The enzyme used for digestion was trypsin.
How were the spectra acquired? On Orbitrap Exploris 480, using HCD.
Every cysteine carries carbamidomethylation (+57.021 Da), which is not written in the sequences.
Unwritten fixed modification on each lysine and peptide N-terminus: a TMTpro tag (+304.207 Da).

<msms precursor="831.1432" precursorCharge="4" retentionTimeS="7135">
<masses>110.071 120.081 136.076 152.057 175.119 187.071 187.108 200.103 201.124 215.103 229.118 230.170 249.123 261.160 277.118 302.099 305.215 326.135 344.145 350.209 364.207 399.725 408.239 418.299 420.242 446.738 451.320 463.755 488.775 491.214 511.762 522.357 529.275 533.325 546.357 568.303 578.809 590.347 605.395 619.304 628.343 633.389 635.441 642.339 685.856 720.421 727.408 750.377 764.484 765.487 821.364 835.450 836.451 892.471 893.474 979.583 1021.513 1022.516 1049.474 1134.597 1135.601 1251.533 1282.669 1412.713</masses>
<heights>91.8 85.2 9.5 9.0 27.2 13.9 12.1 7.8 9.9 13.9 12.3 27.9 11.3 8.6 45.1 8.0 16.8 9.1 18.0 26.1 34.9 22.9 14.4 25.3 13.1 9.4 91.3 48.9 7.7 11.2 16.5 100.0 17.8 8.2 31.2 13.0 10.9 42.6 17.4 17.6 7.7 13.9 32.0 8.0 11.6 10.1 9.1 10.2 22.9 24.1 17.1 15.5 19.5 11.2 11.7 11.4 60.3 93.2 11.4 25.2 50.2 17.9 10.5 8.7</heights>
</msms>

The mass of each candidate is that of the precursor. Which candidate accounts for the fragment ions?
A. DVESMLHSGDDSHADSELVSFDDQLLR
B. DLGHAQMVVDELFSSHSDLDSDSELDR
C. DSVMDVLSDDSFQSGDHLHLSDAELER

Final answer: B, DLGHAQMVVDELFSSHSDLDSDSELDR. Tally of matched b and y ions: 2 for A, 17 for B and 2 for C.

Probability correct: 99%
Labelled peaks: 175.12 = y(1) +R | 619.30 = y(5) | 821.36 = y(7) +SD | 1049.47 = y(9) +LD | 1251.53 = y(11) +SD | 420.24 = b(1) +D | 533.33 = b(2) +L | 590.35 = b(3) +G | 727.41 = b(4) +H | 364.21 = b(4)^2+ | 399.73 = b(5)^2+ +A | 463.76 = b(6)^2+ +Q | 529.28 = b(7)^2+ +M | 578.81 = b(8)^2+ +V | 628.34 = b(9)^2+ +V | 685.86 = b(10)^2+ +D | 750.38 = b(11)^2+ +E | 326.14 = VDE-H2O internal | 344.15 = VDE internal | 110.07 = immonium H | 120.08 = immonium F | 305.22 = tag ion
Probably co-isolated: LQSSDGEIFEVDVEIAK, 3+, precursor 829.79. Ions: 451.32 = y(1) | 522.36 = y(2) | 546.36 = b(2) | 633.39 = b(3) | 635.44 = y(3) | 720.42 = b(4) | 764.48 = y(4) | 835.45 = b(5) | 892.47 = b(6) | 1021.51 = b(7) | 1134.60 = b(8)